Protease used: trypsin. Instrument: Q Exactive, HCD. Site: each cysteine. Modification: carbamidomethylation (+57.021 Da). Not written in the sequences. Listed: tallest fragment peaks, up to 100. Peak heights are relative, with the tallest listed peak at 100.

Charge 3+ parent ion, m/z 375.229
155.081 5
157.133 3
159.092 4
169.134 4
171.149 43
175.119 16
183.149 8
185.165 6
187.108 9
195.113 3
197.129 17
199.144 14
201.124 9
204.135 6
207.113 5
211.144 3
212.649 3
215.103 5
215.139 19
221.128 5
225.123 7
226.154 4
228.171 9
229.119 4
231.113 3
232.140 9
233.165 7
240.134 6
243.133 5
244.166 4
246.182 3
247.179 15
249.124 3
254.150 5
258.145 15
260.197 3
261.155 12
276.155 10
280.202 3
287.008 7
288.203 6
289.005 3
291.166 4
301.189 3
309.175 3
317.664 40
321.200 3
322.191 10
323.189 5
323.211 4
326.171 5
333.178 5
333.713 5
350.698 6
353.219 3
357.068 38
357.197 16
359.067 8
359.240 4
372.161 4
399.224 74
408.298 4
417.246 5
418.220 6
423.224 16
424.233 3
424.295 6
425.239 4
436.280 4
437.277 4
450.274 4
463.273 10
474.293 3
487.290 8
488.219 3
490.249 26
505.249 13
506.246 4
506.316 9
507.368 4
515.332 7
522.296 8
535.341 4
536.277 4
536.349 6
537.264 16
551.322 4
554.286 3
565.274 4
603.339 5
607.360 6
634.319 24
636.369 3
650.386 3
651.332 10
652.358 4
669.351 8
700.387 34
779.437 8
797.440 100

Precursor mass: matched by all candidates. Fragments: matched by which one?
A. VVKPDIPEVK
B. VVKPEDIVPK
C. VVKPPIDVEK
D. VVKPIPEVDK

Chosen: C (VVKPPIDVEK).

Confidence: confident
Peak labels:
797.440  y7
399.224  y7++
171.149  a2
700.387  y6
490.249  y4
423.224  int. PPID
258.145  y2-H2O
199.144  b2
276.155  y2
651.332  int. PPIDVE
463.273  y8++
779.437  y7-H2O
522.296  int. PPIDV
424.295  b4
204.135  b4-NH3++
350.698  y6++
326.171  int. PID
603.339  y5
425.239  int. PIDV
323.211  int. KPP
554.286  int. PIDVE
212.649  b4++